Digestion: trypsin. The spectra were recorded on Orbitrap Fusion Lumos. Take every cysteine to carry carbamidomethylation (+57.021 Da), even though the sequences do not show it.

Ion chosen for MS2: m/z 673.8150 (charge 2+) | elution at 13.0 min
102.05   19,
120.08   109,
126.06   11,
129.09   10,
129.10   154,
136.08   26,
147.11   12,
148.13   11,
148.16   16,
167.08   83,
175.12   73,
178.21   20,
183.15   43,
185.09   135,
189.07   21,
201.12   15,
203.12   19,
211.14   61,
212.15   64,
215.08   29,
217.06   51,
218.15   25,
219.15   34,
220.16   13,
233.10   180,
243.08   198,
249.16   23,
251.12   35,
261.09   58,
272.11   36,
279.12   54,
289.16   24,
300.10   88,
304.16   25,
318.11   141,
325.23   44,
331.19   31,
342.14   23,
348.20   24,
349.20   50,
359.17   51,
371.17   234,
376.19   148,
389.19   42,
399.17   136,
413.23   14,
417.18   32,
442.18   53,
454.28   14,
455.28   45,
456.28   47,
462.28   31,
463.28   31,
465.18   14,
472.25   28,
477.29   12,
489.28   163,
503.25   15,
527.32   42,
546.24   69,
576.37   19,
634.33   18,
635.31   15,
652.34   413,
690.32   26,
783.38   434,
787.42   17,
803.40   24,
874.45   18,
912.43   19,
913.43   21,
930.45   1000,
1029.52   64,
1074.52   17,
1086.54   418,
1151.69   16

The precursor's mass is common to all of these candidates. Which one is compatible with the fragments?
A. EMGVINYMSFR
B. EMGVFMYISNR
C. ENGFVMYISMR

EMGVFMYISNR, candidate B.

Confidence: 99%
Assigned peaks:
930.45 → y7
783.38 → y6
1086.54 → y9
652.34 → y5
243.08 → b2-H2O
233.10 → a2
489.28 → y4
376.19 → y3
318.11 → b3
399.17 → b4-H2O
120.08 → immonium F
300.10 → b3-H2O
175.12 → y1
546.24 → b5-H2O
1029.52 → y8
261.09 → b2
279.12 → int FM
442.18 → int FMY
359.17 → y3-NH3
389.19 → a4
251.12 → int FM-CO
417.18 → b4
472.25 → y4-NH3
136.08 → immonium Y
304.16 → int GVF
289.16 → y2
913.43 → y7-H2O iso1
189.07 → int MG
912.43 → y7-H2O
102.05 → a1
634.33 → y5-H2O
201.12 → int IS
635.31 → y5-NH3